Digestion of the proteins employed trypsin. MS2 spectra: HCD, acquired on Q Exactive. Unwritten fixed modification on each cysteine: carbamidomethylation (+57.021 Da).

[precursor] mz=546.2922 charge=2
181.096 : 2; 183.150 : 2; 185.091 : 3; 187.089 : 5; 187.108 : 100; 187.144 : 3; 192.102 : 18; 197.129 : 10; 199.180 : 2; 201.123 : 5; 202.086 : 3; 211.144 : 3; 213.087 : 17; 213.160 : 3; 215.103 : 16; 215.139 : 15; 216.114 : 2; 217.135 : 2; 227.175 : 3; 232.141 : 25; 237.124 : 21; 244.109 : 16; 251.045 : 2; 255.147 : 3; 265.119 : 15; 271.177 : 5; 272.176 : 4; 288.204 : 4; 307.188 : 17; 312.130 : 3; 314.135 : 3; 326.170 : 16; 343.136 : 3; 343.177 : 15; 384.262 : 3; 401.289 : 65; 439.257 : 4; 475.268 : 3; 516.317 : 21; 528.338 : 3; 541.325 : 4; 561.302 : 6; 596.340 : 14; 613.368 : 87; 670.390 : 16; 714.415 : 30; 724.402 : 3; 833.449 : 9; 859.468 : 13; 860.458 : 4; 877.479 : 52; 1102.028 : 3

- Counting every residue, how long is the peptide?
  Peptide length = 9 residues.

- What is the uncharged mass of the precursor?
  With 1.00728 as the proton mass, (m/z − 1.00728) × 2 = 1090.570 Da.

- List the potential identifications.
  DVYTPDILR
Confidence: 99%

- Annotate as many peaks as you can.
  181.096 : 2 unknown; 183.150 : 2 unknown; 185.091 : 3 int(PD-CO); 187.089 : 5 unknown; 187.108 : 100 a2; 187.144 : 3 unknown; 192.102 : 18 unknown; 197.129 : 10 unknown; 199.180 : 2 int(IL-CO); 201.123 : 5 unknown; 202.086 : 3 unknown; 211.144 : 3 unknown; 213.087 : 17 int(PD); 213.160 : 3 unknown; 215.103 : 16 b2; 215.139 : 15 unknown; 216.114 : 2 unknown; 217.135 : 2 unknown; 227.175 : 3 int(IL); 232.141 : 25 unknown; 237.124 : 21 int(YT-CO); 244.109 : 16 unknown; 251.045 : 2 unknown; 255.147 : 3 unknown; 265.119 : 15 int(YT); 271.177 : 5 y2-NH3; 272.176 : 4 unknown; 288.204 : 4 y2; 307.188 : 17 y5++; 312.130 : 3 unknown; 314.135 : 3 int(TPD); 326.170 : 16 int(PDI); 343.136 : 3 unknown; 343.177 : 15 unknown; 384.262 : 3 y3-NH3; 401.289 : 65 y3; 439.257 : 4 int(PDIL); 475.268 : 3 unknown; 516.317 : 21 y4; 528.338 : 3 unknown; 541.325 : 4 unknown; 561.302 : 6 unknown; 596.340 : 14 y5-NH3; 613.368 : 87 y5; 670.390 : 16 unknown; 714.415 : 30 y6; 724.402 : 3 unknown; 833.449 : 9 unknown; 859.468 : 13 y7-H2O; 860.458 : 4 y7-NH3; 877.479 : 52 y7; 1102.028 : 3 unknown

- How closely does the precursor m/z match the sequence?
  Calculated m/z 546.2902 implies an error of +3.6 ppm.